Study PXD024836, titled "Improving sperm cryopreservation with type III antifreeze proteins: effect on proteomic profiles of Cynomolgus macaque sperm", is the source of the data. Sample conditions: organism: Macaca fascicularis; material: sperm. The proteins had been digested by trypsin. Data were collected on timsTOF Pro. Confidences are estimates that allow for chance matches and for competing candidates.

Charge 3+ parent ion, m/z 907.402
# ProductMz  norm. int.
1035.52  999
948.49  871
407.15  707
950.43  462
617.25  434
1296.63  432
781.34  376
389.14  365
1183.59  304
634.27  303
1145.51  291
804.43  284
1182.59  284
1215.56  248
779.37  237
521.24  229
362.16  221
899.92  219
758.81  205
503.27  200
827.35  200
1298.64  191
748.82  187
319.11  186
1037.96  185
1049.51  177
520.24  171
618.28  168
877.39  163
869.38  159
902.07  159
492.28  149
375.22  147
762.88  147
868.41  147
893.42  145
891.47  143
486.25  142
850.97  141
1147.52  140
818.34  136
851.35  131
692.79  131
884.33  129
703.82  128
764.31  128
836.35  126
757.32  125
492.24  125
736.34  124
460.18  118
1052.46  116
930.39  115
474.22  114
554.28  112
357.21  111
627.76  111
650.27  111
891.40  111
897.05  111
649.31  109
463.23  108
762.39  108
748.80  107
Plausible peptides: {"SAC(+57.02)LTNTIHC(+57.02)PEEASVGNPEGAFMK": "90%"}
Mods: carbamidomethylation on C3 and carbamidomethylation on C10; Elemental formula: C113H178N32O40S3; Monoisotopic mass: 2719.2040 Da; Measured neutral mass: 2719.184 Da; Residues the ladder does not order: S1-C3, L4-I8, H9-E12, A14-S15, P19-K25
Identified fragments: 319.11 (b3), 692.79 (b12(2+)), 748.82 (b13-NH3(2+)), 757.32 (b13(2+)), 779.37 (y7), 827.35 (b15-H2O(2+)), 836.35 (b15(2+)), 877.39 (b16-NH3(2+)), 893.42 (y8), 930.39 (y17(2+)), 950.43 (y9), 1049.51 (y10)